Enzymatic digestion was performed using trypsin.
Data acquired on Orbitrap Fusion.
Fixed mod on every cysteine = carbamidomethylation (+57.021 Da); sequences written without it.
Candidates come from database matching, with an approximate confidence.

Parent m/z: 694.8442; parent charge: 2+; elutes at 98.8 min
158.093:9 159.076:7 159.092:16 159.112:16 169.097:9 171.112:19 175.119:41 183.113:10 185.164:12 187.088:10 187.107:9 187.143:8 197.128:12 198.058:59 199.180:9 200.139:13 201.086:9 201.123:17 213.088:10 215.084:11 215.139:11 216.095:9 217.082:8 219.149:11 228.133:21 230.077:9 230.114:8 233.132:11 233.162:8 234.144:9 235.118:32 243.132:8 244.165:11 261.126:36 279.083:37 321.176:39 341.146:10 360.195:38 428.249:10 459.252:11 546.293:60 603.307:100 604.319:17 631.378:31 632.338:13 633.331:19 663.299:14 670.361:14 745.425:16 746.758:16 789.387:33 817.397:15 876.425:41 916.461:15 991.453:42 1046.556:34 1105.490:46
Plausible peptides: {"LGLNDSWGPGASSK": "99%"}
Modified residues: none
Calculated monoisotopic mass: 1387.6732 Da
Precursor neutral mass: 1387.674 Da
Order not shown by the fragments: L1-G2, G8-A11, S13-K14
Annotation: {"159.092": "imm W", "171.112": "b2", "234.144": "y2", "321.176": "y3", "603.307": "y7", "789.387": "y8", "876.425": "y9", "991.453": "y10", "1105.490": "y11"}